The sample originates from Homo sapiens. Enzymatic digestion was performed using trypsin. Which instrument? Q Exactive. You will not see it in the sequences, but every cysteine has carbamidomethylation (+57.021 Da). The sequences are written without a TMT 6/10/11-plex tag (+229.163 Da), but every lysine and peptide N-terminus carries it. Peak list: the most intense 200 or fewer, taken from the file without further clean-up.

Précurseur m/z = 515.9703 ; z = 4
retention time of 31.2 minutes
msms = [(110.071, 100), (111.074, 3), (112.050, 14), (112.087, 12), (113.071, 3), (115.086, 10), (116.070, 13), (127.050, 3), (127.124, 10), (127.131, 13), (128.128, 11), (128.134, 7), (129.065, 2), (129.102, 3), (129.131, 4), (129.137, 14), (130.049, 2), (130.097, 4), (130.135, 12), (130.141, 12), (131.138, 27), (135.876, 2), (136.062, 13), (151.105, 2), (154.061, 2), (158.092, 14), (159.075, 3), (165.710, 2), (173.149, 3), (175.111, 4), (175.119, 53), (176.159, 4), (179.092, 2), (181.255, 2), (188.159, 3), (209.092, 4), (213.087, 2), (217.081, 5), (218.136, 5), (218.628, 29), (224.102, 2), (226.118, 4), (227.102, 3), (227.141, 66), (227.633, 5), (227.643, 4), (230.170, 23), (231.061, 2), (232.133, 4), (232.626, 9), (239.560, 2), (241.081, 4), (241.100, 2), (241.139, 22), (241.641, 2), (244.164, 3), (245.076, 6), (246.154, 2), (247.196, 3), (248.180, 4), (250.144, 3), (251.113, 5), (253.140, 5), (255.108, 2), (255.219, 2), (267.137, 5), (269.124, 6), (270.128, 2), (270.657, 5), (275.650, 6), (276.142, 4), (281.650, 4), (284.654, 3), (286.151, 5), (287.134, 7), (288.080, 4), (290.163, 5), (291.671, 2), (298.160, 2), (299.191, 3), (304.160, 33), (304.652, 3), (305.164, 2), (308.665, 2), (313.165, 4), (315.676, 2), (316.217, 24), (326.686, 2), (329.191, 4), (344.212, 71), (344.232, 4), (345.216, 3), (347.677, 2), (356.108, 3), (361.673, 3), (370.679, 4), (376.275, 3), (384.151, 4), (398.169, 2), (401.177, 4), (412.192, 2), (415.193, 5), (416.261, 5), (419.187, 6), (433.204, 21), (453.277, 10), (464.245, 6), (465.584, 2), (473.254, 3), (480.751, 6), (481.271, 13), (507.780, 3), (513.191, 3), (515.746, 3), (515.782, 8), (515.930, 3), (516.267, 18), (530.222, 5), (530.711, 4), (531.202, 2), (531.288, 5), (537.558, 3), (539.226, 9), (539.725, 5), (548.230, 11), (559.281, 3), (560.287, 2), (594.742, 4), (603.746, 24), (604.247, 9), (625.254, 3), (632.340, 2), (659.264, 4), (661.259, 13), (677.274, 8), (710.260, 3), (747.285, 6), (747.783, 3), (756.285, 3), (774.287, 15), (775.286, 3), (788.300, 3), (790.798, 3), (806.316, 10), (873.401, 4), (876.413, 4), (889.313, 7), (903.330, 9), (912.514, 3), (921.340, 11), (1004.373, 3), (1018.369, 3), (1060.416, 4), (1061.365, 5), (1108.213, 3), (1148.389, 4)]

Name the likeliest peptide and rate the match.
#1 NHSGN(deam)DERDEEDEER	0.99

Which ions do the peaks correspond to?
175.119 -> y1 | 304.160 -> y2 | 433.204 -> y3 | 548.230 -> y4 | 677.274 -> y5 | 806.316 -> y6 | 921.340 -> y7 | 539.226 -> y8^2 | 603.746 -> y9^2 | 661.259 -> y10^2 | 747.285 -> y12^2 | 790.798 -> y13^2 | 344.212 -> b1 | 481.271 -> b2 | 241.139 -> b2^2 | 284.654 -> b3^2 | 313.165 -> b4^2 | 370.679 -> b5^2 | 419.187 -> b9^3 | 158.092 -> y1-17 | 286.151 -> y2-18 | 287.134 -> y2-17 | 415.193 -> y3-18 | 530.222 -> y4-18 | 531.202 -> y4-17 | 659.264 -> y5-18 | 788.300 -> y6-18 | 903.330 -> y7-18 | 1060.416 -> y8-17 | 530.711 -> y8-17^2 | 594.742 -> y9-18^2 | 710.260 -> y11-17^2 | 464.245 -> b2-17 | 232.133 -> b2-18^2 | 232.626 -> b2-17^2 | 275.650 -> b3-18^2 | 276.142 -> b3-17^2 | 304.652 -> b4-17^2 | 361.673 -> b5-18^2 | 316.217 -> a1 | 453.277 -> a2 | 217.081 -> DE-28 internal | 231.061 -> N(deam)D internal | 245.076 -> DE internal | 288.080 -> GN(deam)D internal | 401.177 -> DER internal | 110.071 -> imm(H) | 112.087 -> imm(R-17) | 230.170 -> whole tag | 127.124 -> tag reporter | 127.131 -> tag reporter | 128.128 -> tag reporter | 128.134 -> tag reporter | 129.131 -> tag reporter | 129.137 -> tag reporter | 130.135 -> tag reporter | 130.141 -> tag reporter | 131.138 -> tag reporter | 111.074 -> imm(H) 13C | 241.641 -> b2^2 13C | 305.164 -> y2 13C | 345.216 -> b1 13C | 539.725 -> y8^2 13C | 604.247 -> y9^2 13C | 747.783 -> y12^2 13C

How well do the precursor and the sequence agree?
From the calculated m/z, 515.9702, an error of +0.1 ppm follows.